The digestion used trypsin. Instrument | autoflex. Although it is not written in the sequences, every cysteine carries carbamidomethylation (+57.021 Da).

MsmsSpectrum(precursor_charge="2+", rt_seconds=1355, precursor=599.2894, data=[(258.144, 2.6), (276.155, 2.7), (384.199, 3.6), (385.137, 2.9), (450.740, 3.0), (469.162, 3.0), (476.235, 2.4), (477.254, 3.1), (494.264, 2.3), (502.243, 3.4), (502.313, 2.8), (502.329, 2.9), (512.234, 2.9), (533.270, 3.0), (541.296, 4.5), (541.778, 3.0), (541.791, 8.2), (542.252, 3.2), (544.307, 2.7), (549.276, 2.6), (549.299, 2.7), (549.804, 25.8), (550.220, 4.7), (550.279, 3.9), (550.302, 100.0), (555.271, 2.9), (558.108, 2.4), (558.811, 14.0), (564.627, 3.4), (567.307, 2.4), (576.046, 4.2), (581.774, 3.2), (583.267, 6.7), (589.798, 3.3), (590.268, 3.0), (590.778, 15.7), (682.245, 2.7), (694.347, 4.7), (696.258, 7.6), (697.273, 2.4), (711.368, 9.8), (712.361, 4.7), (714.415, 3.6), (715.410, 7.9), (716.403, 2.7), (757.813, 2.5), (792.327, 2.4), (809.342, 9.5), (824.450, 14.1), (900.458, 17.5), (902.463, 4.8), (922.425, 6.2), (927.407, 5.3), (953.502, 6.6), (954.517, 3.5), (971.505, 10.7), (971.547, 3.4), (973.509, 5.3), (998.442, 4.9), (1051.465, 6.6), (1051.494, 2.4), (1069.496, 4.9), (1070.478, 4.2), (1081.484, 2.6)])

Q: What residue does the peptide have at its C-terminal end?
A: That is lysine (K).

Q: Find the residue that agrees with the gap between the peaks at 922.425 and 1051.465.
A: A residue mass of 129.043, that of glutamate (E), matches the observed gap of 129.040.

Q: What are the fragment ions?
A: 276.155 [y2], 927.407 [y7], 998.442 [y8], 696.258 [b6], 809.342 [b7], 922.425 [b8], 1051.465 [b9], 258.144 [y2-H2O], 900.458 [y8-H3PO4], 450.740 [y8-H3PO4(2+)], 971.505 [y9-H3PO4], 711.368 [b7-H3PO4], 824.450 [b8-H3PO4], 477.254 [b9-H3PO4(2+)], 550.302 [p-H3PO4(2+)], 590.778 [p-NH3(2+)]

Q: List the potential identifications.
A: KAAS(+79.97)EELLEK, probability 99%

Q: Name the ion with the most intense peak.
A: At m/z 550.302 the ion is p-H3PO4(2+), which denotes the whole peptide after loss of phosphoric acid.

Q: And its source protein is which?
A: FYVE, RhoGEF and PH domain-containing protein 6 (FGD6, Q6ZV73), residues 512 to 521.

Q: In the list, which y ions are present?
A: y2, y7 and y8.

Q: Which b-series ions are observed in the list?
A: b6, b7, b8 and b9.